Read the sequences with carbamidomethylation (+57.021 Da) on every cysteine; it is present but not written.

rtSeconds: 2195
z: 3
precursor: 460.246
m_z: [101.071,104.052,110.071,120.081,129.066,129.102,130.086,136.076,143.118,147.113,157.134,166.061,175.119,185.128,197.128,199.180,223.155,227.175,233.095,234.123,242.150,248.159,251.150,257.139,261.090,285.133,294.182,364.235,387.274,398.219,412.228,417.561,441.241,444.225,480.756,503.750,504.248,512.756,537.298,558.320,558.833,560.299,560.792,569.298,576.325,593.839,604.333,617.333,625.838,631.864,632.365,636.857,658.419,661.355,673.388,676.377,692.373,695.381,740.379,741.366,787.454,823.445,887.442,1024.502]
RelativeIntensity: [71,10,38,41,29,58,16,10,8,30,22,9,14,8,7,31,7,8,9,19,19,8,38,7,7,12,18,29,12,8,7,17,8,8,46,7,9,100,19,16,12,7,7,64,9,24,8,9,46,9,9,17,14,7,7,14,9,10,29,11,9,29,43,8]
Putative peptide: GALLHFGNM(ox)KFK, probability 90%
Modifications: oxidation on M9 | Chemical formula: C64H99N17O15S | Calculated monoisotopic mass: 1377.7227 Da | Explained intensity: 73% | Precursor neutral mass: 1377.716 Da | Termini: one end was not made by the enzyme
Fragment matches:
a2	101.071
immonium M	104.052
immonium H	110.071
immonium F	120.081
b2	129.066
y1-18	129.102
y1-17	130.086
y1	147.113
internal AL-28	157.134
internal AL	185.128
internal LL-28	199.180
internal LH-28	223.155
internal LL	227.175
b3	242.150
internal LH	251.150
internal HF-28	257.139
internal HF	285.133
y2	294.182
internal LLH	364.235
internal LHF	398.219
y7-64^2	412.228
y10^3	417.561
y11^3	441.241
y7^2	444.225
y8-64^2	480.756
y8-17^2	504.248
y8^2	512.756
y9-17^2	560.792
y10-64^2	593.839
y10-17^2	617.333
y10^2	625.838
y11^2	661.355
y6-64	676.377
y6	740.379
y7-64	823.445
y7	887.442
y8	1024.502

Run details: Experimental condition: run type: standard; material: synthetic tryptic peptide pool. Acquisition: HCD on Orbitrap Fusion ETD. The sample consists of synthetic peptides.